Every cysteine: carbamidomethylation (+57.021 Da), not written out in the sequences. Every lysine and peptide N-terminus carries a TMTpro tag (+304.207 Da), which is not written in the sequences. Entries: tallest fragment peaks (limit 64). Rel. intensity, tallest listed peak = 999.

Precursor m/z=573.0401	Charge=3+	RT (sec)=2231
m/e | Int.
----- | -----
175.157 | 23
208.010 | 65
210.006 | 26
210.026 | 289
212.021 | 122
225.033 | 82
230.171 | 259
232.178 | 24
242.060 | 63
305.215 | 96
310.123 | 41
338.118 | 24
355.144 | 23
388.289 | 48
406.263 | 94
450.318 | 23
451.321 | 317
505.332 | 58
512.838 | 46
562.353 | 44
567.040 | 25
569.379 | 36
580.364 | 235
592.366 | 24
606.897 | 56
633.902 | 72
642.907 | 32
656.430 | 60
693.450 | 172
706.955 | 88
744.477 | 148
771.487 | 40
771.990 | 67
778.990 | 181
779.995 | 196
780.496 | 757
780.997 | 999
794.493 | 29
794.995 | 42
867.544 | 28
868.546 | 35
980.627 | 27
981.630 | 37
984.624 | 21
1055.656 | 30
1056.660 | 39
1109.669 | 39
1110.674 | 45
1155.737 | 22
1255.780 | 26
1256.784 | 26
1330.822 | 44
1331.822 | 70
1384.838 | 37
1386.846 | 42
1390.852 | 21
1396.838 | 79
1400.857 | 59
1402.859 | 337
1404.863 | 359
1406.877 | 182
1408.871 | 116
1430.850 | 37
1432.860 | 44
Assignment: TVSKLEK
ID confidence: near certain
Other possibilities: none
Mods: only the fixed ones
Share of listed intensity explained: 20%
Bond coverage: 6 of 6
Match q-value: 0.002
Precursor neutral mass: 1716.098 Da
Stretches of unproven order: none
Fragment assignments:
m/z 305.22: whole tag
m/z 406.26: b1
m/z 451.32: y1
m/z 505.33: b2
m/z 512.84: b4++
m/z 562.35: y2-H2O
m/z 567.04: precursor-H2O+++
m/z 569.38: b5++
m/z 580.36: y2
m/z 592.37: b3
m/z 606.90: y5++
m/z 633.90: b6++
m/z 656.43: y6++
m/z 693.45: y3

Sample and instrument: The biological material was derived from Mus musculus. The sample: material: heart. Peptides were produced with trypsin as the protease. Precursors were fragmented using HCD; instrument: Orbitrap Fusion Lumos.